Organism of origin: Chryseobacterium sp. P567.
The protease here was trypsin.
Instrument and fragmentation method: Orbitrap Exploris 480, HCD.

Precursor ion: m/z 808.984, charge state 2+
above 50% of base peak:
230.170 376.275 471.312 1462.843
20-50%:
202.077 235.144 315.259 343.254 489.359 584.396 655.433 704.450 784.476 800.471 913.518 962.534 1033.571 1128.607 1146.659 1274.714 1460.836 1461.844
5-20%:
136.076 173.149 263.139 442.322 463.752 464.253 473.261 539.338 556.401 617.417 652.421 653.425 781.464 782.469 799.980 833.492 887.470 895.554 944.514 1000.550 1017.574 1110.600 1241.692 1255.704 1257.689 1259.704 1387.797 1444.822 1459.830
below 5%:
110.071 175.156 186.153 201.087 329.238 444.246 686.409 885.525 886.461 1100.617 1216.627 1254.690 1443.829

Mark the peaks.
376.275: y1 +K(+229.16), 489.359: y2 +L, 617.417: y3 +Q, 704.450: y4 +S, 833.492: y5 +E, 962.534: y6 +E, 1033.571: y7 +A, 1146.659: y8 +L, 1274.714: y9 +Q, 343.254: b1 +(+229.16)-L, 471.312: b2 +Q, 584.396: b3 +L, 655.433: b4 +A, 784.476: b5 +E, 913.518: b6 +E, 1000.550: b7 +S, 1128.607: b8 +Q, 1241.692: b9 +L, 473.261: y6-NH3 2+, 1257.689: y9-NH3, 1110.600: b8-H2O, 315.259: a1, 556.401: a3, 885.525: a6, 1100.617: a8, 799.980: prec-H2O 2+, 800.471: prec-NH3 2+, 201.087: internal AE, 230.170: intact tag

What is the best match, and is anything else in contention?
(+229.16)-LQLAEESQLK(+229.16), very high, 99%

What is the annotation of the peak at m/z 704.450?
The peak at m/z 704.450 is assigned to y4, which represents the last 4 residues (SQLK), charge 1+.

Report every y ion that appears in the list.
y1, y2, y3, y4, y5, y6, y7, y8 and y9.

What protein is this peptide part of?
Glucose-6-phosphate isomerase (pgi, A0A411DP30, Chryseobacterium indologenes), residues 66 to 75.

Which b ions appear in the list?
b1, b2, b3, b4, b5, b6, b7, b8 and b9.